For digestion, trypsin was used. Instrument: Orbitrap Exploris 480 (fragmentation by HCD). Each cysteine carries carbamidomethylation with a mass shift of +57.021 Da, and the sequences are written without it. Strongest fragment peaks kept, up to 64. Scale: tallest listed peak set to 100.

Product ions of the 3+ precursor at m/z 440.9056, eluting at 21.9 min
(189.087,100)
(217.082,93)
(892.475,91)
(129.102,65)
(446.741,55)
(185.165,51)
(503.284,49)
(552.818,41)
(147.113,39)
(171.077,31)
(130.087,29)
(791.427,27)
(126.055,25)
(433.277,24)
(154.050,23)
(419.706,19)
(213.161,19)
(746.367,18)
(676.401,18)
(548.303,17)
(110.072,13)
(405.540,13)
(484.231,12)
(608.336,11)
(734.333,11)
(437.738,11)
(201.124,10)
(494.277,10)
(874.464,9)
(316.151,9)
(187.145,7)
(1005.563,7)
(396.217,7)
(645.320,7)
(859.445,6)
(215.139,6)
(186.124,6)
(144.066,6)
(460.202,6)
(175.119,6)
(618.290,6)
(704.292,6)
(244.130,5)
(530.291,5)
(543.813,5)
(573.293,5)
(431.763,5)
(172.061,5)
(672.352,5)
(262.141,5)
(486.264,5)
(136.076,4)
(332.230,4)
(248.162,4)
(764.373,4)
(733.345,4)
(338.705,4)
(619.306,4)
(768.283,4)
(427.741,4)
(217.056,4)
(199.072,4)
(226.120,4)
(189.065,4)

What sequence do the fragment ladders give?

The uncharged mass of the precursor at m/z 440.9056 (3+) is 1319.695 Da.

y series (read from the C-terminus; start 19.018, water plus a proton):
y1 147.113: +128.095 = K
y3 332.230: +185.117 = possibly G + K
y4 433.277: +101.047 = T
y5 548.303: +115.026 = D
y6 676.401: +128.098 = K
y7 791.427: +115.026 = D
y8 892.475: +101.048 = T
y9 1005.563: +113.088 = L/I
Delta mass, final y ion to intact peptide (MH+): 315.14 = possibly E + W

b series, read from the N-terminus, beginning at a proton (1.007):
b2 217.082: +216.075 = possibly D + T, or E + S
b3 316.151: +99.069 = V

So far the sequence reads [216.075]VLTDKDT[185.117]K, with masses in place of the unread parts. L = Leu or Ile.

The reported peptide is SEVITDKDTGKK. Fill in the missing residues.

- SE: calculated 216.075, observed 216.075
- GK: calculated 185.116, observed 185.117
Peptide mass: 1319.693 Da (calculated).

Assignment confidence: almost certain, 99%
Explained peaks: {"a2": 189.087, "b2": 217.082, "y8": 892.475, "y1-H2O": 129.102, "y8++": 446.741, "int. VI-CO": 185.165, "y9++": 503.284, "y10++": 552.818, "y1": 147.113, "y1-NH3": 130.087, "y7": 791.427, "y4": 433.277, "int. VI": 213.161, "y6": 676.401, "y5": 548.303, "y11-H2O++": 608.336, "y8-H2O++": 437.738, "y9-H2O++": 494.277, "y8-H2O": 874.464, "b3": 316.151, "int. IT-CO": 187.145, "y9": 1005.563, "y7++": 396.217, "int. IT": 215.139, "int. GK": 186.124, "int. TDKD": 460.202, "int. DK": 244.130, "y10-H2O++": 543.813, "y3": 332.230, "y6++": 338.705, "b2-H2O": 199.072}